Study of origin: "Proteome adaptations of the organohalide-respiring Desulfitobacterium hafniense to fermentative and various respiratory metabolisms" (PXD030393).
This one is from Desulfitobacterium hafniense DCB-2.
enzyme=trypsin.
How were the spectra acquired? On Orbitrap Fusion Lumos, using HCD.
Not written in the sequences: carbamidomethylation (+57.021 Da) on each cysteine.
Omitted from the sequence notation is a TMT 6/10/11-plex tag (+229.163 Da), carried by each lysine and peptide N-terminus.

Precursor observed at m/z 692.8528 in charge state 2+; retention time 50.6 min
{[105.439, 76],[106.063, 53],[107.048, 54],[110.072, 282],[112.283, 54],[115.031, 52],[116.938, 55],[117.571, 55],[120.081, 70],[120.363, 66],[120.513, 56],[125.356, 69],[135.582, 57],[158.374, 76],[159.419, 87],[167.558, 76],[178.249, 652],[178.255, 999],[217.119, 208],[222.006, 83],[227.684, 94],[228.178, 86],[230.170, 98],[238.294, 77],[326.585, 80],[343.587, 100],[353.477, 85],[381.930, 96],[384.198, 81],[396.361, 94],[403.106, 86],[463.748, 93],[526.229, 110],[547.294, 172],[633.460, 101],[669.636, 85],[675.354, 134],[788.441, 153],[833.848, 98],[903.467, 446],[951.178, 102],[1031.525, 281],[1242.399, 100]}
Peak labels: 110.07 imm H, 217.12 y2, 230.17 whole tag, 547.29 b3, 675.35 b4, 788.44 b5, 903.47 b6, 1031.53 b7
Best hit: SETQIDQHPT, probability 99%
Formula: C55[13C]4H94N15[15N]O22 | Intensity explained: 29% | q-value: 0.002 | Source protein: Glutamyl-tRNA reductase (hemA, B8G2M3) | Residues: 154-163 | Protein's organism: Desulfitobacterium hafniense | Neutral mass: 1383.691 Da | Order not fixed by the main ion series: S1-T3, P9-T10